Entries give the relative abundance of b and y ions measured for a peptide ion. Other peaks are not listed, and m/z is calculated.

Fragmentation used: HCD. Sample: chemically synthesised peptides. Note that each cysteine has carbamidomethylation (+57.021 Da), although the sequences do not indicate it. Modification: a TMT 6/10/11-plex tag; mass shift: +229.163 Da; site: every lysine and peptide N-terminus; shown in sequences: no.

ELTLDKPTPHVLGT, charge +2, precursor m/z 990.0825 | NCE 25
359.213;8 "b1"
472.297;8 "b2"
526.298;2 "y5"
573.345;6 "b3"
589.858;3 "y9++"
623.351;20 "y6"
678.911;7 "b8++"
686.429;7 "b4"
795.966;51 "b10++"
801.456;79 "b5"
810.980;3 "y13++"
821.452;14 "y8"
845.501;100 "b11++"
902.043;95 "b12++"
930.553;35 "b13++"
1158.714;18 "b6"
1178.709;61 "y9"
1293.736;5 "y10"
1356.814;17 "b8"
1406.820;2 "y11"
1507.868;2 "y12"
1620.952;2 "y13"

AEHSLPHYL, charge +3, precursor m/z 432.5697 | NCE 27
132.102;4 "y1"
265.142;2 "y4++"
284.158;52 "b3++"
295.165;44 "y2"
301.207;5 "b1"
327.674;47 "b4++"
384.216;44 "b5++"
430.250;62 "b2"
432.224;19 "y3"
432.742;24 "b6++"
433.730;3 "y7++"
501.272;100 "b7++"
529.277;34 "y4"
567.309;10 "b3"
582.804;6 "b8++"
642.361;6 "y5"
654.341;14 "b4"
729.393;13 "y6"
767.425;54 "b5"

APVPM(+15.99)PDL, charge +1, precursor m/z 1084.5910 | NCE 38
247.129;5 "y2"
301.207;100 "b1"
344.182;74 "y3"
398.260;63 "b2"
491.217;4 "y4"
497.328;98 "b3"
588.270;11 "y5"
594.381;4 "b4"
741.417;2 "b5"

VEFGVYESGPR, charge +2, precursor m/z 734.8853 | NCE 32
175.119;23 "y1"
272.172;16 "y2"
329.193;18 "y3"
329.239;63 "b1"
416.225;100 "y4"
458.281;72 "b2"
545.268;7 "y5"
605.350;23 "b3"
662.371;73 "b4"
708.331;15 "y6"

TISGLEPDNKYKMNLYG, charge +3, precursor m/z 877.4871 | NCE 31
331.218;24 "b1"
444.302;20 "b2"
531.334;12 "b3"
559.299;4 "y7++"
588.355;9 "b4"
701.440;15 "b5"
737.928;5 "y8++"
757.435;13 "b10++"
794.950;100 "y9++"
830.482;52 "b6"
838.967;9 "b11++"
852.463;59 "y10++"
900.990;65 "y11++"
954.528;7 "y6"
965.511;23 "y12++"
1042.562;35 "b8"
1050.564;8 "y14++"
1083.116;4 "b13++"
1094.080;15 "y15++"
1117.591;11 "y7"
1150.622;14 "y16++"

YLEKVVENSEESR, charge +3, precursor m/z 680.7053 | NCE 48
175.119;72 "y1"
262.151;100 "y2"
391.194;24 "y3"
393.234;66 "b1"
496.813;49 "b4++"
506.318;30 "b2"
520.236;6 "y4"
546.347;29 "b5++"
595.881;14 "b6++"
607.268;8 "y5"
635.360;32 "b3"
660.402;11 "b7++"
717.424;7 "b8++"
721.311;16 "y6"
824.441;2 "y12++"
850.354;8 "y7"
949.422;10 "y8"
1048.491;5 "y9"